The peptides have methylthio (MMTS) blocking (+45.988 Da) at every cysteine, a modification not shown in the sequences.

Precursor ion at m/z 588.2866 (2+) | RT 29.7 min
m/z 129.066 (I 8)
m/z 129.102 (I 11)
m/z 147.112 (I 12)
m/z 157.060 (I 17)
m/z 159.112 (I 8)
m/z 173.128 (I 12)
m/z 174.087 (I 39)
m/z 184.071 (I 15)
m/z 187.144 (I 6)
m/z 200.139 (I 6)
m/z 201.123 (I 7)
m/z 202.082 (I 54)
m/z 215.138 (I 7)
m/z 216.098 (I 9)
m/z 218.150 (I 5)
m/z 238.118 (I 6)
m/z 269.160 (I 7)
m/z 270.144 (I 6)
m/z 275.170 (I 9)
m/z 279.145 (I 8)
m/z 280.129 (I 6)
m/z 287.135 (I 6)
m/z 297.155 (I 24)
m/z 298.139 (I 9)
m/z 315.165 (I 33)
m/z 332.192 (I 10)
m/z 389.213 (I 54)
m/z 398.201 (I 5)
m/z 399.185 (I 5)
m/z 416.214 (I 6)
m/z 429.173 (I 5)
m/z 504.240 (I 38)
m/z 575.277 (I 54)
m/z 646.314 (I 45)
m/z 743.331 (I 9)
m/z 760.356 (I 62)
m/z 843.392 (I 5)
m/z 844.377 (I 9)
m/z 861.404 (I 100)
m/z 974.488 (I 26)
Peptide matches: {"NSLTNAADGGGAK": 0.99}
Modified residues: none; Calculated mass: 1174.5578 Da; Intensity explained: 90%; Backbone bonds with an ion: 11 of 12; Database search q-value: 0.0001; Protein: Myb-like domain-containing protein (AXG93_4009s1140, A0A176W286); Organism: Marchantia polymorpha; Neutral mass: 1174.559 Da; Order taken from the database: N1-S2
Ions assigned: 861.404 = y10 | 760.356 = y9 | 389.213 = y5 | 575.277 = y7 | 202.082 = b2 | 646.314 = y8 | 174.087 = a2 | 504.240 = y6 | 315.165 = b3 | 974.488 = y11 | 297.155 = b3-18 | 184.071 = b2-18 | 147.112 = y1 | 129.102 = y1-18 | 332.192 = y4 | 298.139 = b3-17 | 743.331 = y9-17 | 844.377 = b9 | 216.098 = int. TN | 275.170 = y3 | 129.066 = int. GA | 215.138 = int. LT | 201.123 = y2-17 | 187.144 = int. LT-28 | 200.139 = y2-18 | 287.135 = int. TNA | 416.214 = b4 | 843.392 = y10-18 | 218.150 = y2 | 398.201 = b4-18 | 399.185 = b4-17

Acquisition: Taxon: Marchantia polymorpha. enzyme=trypsin. The instrument in this experiment was Orbitrap Exploris 480; ions were fragmented by HCD.